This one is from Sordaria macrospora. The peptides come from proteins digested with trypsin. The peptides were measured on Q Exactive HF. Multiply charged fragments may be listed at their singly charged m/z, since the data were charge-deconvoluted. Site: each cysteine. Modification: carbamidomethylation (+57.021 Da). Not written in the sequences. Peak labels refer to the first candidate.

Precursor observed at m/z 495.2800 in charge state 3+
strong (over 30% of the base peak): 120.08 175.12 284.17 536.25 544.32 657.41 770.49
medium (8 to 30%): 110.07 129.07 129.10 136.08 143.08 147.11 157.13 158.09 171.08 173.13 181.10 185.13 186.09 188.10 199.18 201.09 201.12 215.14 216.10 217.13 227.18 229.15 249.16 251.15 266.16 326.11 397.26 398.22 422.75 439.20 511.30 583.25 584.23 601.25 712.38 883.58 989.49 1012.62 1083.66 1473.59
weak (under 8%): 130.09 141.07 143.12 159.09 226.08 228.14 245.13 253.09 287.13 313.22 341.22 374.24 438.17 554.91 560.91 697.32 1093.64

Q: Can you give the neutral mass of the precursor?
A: 1482.818 Da, found by subtracting 1.00728 from the m/z and multiplying the difference by 3.

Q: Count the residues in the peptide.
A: Number of residues: 13.

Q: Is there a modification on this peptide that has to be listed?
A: Nope.

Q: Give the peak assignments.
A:
y1 +K 147.11
y2 +H 284.17
y3 +L 397.26
y4 +F 544.32
y5 +L 657.41
y6 +L 770.49
y7 +I 883.58
y8 +E 1012.62
y9 +A 1083.66
b2 +NT 216.10
b6 601.25
y1-H2O 129.10
y1-NH3 130.09
y2-H2O 266.16
b6-H2O 583.25
b6-NH3 584.23
b7-NH3 697.32
a2 188.10
internal AA 143.08
internal NA-CO 158.09
internal NA 186.09
internal IL-CO 199.18
internal AE 201.09
internal IL 227.18
internal LH 251.15
internal TNA 287.13
internal LLF 374.24
internal FLH 398.22
internal LFLH 511.30
H immonium 110.07
F immonium 120.08

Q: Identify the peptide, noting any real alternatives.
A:
- NTNAAEILLFLHK (99%)